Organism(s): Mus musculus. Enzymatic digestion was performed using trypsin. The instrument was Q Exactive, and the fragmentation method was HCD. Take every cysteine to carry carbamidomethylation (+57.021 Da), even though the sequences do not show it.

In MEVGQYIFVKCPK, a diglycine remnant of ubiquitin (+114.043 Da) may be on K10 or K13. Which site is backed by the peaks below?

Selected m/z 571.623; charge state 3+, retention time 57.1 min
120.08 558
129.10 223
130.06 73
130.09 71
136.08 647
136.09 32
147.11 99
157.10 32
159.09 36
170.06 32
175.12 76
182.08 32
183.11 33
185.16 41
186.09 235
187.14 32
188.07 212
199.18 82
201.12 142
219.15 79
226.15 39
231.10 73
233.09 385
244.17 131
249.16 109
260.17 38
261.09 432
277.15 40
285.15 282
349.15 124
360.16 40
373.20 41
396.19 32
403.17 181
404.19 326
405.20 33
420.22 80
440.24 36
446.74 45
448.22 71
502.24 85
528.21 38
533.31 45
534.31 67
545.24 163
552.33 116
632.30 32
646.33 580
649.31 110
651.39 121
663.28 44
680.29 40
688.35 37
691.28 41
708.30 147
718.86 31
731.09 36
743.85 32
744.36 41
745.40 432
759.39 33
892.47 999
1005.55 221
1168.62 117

Answer: K10 (MEVGQYIFVK[GG]CPK). The assignment to K10 agrees with y1 at 147.11, y2 at 244.17 and y3 at 404.19, while the assignment to K13 does not.

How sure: 99%
Peak identities:
ion	m/z
imm. F	120.08
y1-18	129.10
y1-17	130.09
imm. Y	136.08
y1	147.11
VG internal	157.10
GQ internal	186.09
y2-18	226.15
a2	233.09
y2	244.17
YI-28 internal	249.16
b2	261.09
YI internal	277.15
VGQ internal	285.15
GQY internal	349.15
b3	360.16
y5^2+	373.20
K[GG]C internal	403.17
y3	404.19
y6^2+	446.74
VGQY internal	448.22
VK[GG]C internal	502.24
b5-17	528.21
b5	545.24
y4	646.33
FVK[GG]C internal	649.31
b6-17	691.28
b6	708.30
y5	745.40
y6	892.47
y7	1005.55
y8	1168.62